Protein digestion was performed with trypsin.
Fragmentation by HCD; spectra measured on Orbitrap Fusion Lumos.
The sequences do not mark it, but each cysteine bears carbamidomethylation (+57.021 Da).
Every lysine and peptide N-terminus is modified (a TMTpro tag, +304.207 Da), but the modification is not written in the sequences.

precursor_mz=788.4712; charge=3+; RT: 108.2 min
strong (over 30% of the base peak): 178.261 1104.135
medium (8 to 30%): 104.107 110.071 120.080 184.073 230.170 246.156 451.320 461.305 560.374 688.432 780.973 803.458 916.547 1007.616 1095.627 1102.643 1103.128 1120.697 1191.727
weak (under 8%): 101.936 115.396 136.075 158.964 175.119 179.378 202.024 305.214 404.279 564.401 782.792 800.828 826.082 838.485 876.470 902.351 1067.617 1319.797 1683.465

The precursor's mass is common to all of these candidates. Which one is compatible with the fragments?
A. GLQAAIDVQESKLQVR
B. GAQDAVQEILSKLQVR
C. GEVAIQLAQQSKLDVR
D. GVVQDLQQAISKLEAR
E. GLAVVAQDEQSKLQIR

Answer: D

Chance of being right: 0.99
Interpreted peaks: 175.119 is y1, 246.156 is y2, 305.214 is cleaved tag, 461.305 is b2, 560.374 is b3, 688.432 is b4, 780.973 is y11++, 782.792 is prec-NH3+++, 803.458 is b5, 838.485 is y12++, 916.547 is b6, 1007.616 is y6, 1120.697 is y7, 1319.797 is y9